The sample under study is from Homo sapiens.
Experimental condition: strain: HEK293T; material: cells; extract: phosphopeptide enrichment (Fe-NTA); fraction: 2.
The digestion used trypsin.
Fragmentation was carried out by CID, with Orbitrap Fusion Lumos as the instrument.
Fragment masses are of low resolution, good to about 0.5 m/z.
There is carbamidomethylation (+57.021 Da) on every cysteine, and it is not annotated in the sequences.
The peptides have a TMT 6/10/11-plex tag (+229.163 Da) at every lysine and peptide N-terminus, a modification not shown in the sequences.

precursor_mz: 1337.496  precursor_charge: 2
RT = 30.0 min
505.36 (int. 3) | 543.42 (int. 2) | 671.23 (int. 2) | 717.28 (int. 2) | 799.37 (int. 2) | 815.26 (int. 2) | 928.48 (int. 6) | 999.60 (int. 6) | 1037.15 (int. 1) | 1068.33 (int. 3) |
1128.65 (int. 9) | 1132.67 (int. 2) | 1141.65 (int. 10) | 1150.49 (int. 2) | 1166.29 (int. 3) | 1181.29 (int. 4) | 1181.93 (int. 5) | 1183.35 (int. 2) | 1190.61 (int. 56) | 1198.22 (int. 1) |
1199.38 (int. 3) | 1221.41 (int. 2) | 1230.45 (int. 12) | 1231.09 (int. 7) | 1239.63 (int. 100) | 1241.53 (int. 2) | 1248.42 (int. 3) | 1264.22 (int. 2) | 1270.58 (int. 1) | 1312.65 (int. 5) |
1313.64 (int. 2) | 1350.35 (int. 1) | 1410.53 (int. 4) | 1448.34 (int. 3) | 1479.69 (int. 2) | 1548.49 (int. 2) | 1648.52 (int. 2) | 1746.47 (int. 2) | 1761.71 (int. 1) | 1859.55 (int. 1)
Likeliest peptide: ALEQQEAES(ph)DS(ph)S(ph)DT(ph)EEK
Certainty: near certain
Theoretical neutral mass: 2672.9828 Da | Intensity explained: 17% | Backbone bonds with an ion: 6 of 16 | Protein: Protein MAK16 homolog (MAK16, Q9BXY0) | Residues: 189-205 | Residues the ladder does not order: A1-E3, Q4-E6, A7-E8, S9-D10, S11-D13, T14-E15, E16-K17
Explained peaks:
ion	m/z
y2+	505.36
b3+	543.42
y4-H3PO4+	717.28
y4+	815.26
b6+	928.48
b8+	1128.65
y7-H3PO4+	1166.29
y7+	1264.22
b10-H3PO4+	1312.65
b10-H3PO4+ isotope	1313.64
b10+	1410.53
y9-H3PO4+	1448.34
b11-H3PO4+	1479.69
y11-H3PO4+	1648.52
b13-H3PO4+	1761.71
b13+	1859.55